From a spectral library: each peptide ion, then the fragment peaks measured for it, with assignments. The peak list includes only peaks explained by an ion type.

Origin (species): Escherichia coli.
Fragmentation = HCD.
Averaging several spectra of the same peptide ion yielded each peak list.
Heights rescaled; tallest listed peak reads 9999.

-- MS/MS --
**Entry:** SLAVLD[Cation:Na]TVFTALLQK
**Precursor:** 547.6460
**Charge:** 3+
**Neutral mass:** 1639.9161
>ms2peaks
- 101.0709 | 348 <immonium Q>
- 120.0809 | 2656 <immonium F>
- 129.1024 | 933 <y1-H2O>
- 130.0865 | 677 <y1-NH3>
- 143.1181 | 2107 <internal AV-CO>
- 147.1130 | 995 <y1>
- 171.1130 | 1132 <internal AV>
- 173.0926 | 333 <internal TA>
- 173.1286 | 9999 <a2>
- 201.1236 | 2517 <b2>
- 242.1504 | 379 <internal LQ>
- 257.1612 | 735 <y2-H2O>
- 258.1448 | 1138 <y2-NH3>
- 272.1605 | 636 <b3>
- 275.1715 | 654 <y2>
- 286.1766 | 400 <internal TAL>
- 388.2559 | 517 <y3>
- 501.3408 | 349 <y4>
- 572.3777 | 397 <y5>
- 621.3216 | 643 <b6>
- 673.4268 | 390 <y6>
- 694.3757 | 530 <a7>
- 722.3706 | 446 <b7>
- 1157.6177 | 1048 <y10>
- 1270.7034 | 748 <y11>
Match probability: 0.99

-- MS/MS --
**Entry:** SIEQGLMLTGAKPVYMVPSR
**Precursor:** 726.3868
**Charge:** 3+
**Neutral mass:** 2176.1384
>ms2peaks
- 173.1286 | 9999 <a2>
- 175.1190 | 1809 <y1>
- 183.1128 | 937 <b2-H2O>
- 201.1233 | 3537 <b2>
- 212.1024 | 942 <internal TGA-H2O>
- 215.1388 | 939 <internal LT>
- 230.1140 | 890 <internal TGA>
- 299.1712 | 881 <internal QGL>
- 312.1539 | 1385 <b3-H2O>
- 359.2048 | 1850 <y3>
- 589.3168 | 950 <y5>
- 752.3743 | 1268 <y6>
- 775.4151 | 920 <y14^2+>
- 948.4976 | 6562 <y8>
- 1204.6511 | 1700 <y11>
- 1305.6960 | 1950 <y12>
Match probability: 0.99

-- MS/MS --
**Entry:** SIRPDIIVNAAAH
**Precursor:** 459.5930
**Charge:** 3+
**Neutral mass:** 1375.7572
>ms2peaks
- 110.0724 | 4060 <immonium H>
- 156.0780 | 9160 <y1>
- 227.1159 | 3878 <y2>
- 257.1266 | 948 <internal NAA>
- 298.1534 | 1507 <y3>
- 369.1903 | 1737 <y4>
- 483.2357 | 3202 <y5>
- 569.3082 | 9999 <b5>
- 582.3054 | 2325 <y6>
- 682.3936 | 9568 <b6>
- 767.4824 | 1091 <a7>
- 795.4786 | 4695 <b7>
Match probability: 0.99

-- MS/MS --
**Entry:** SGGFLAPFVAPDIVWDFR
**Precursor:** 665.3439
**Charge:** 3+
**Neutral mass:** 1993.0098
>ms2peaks
- 120.0809 | 3916 <immonium F>
- 175.1191 | 1103 <y1>
- 202.0822 | 1023 <b3>
- 213.0869 | 4008 <internal PD>
- 217.1334 | 2019 <internal PF-CO>
- 245.1283 | 3579 <internal PF>
- 316.1659 | 987 <internal APF>
- 321.1555 | 1859 <a4>
- 322.1874 | 9999 <y2>
- 326.1709 | 2312 <internal PDI>
- 344.1968 | 2683 <internal PFV>
- 349.1507 | 1177 <b4>
- 437.2139 | 1383 <y3>
- 515.2614 | 1844 <b6-H2O>
- 524.2665 | 1487 <y8^2+>
- 533.2730 | 2187 <b6>
- 623.2939 | 4655 <y4>
- 722.3616 | 3691 <y5>
- 777.3925 | 1754 <b8>
- 835.4451 | 2695 <y6>
- 950.4716 | 2012 <y7>
- 1047.5256 | 7201 <y8>
- 1118.5614 | 1937 <y9>
Match probability: 0.99